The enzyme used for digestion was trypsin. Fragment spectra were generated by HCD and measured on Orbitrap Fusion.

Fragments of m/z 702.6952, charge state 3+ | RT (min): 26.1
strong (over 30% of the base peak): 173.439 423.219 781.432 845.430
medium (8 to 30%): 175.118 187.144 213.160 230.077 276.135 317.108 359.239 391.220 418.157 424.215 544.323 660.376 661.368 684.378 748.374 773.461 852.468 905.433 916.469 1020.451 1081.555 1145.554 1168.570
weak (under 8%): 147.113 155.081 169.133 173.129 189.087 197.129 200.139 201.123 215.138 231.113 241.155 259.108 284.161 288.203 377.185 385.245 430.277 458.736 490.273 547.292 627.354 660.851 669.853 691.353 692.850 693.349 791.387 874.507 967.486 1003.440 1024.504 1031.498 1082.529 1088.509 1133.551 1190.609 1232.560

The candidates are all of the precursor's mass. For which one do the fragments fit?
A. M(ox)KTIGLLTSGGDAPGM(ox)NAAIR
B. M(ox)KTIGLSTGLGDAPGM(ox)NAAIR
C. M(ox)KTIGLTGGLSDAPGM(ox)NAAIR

A.

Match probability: 99%
Assigned peaks: y8-CH4SO (781.43) | y8 (845.43) | y8²⁺ (423.22) | b6 (660.38) | y7-CH4SO (684.38) | y7 (748.37) | y8-CH4SO²⁺ (391.22) | y9 (916.47) | b7 (773.46) | y9-CH4SO (852.47) | internal SGGD (317.11) | y5 (544.32) | y1 (175.12) | internal TI-CO (187.14) | b2 (276.14) | y13-CH4SO (1168.57) | y3 (359.24) | internal GGD (230.08) | internal TIGL (385.25) | y4 (430.28) | y6 (691.35) | internal TI (215.14) | b3 (377.19) | y6-CH4SO (627.35) | b2-NH3 (259.11) | b8 (874.51) | b5 (547.29) | y9²⁺ (458.74) | y11 (1088.51) | b4 (490.27) | internal TS (189.09) | y13 (1232.56) | internal TI-H2O (197.13) | y10 (1031.50) | b12 (1190.61) | internal PG (155.08) | y2 (288.20)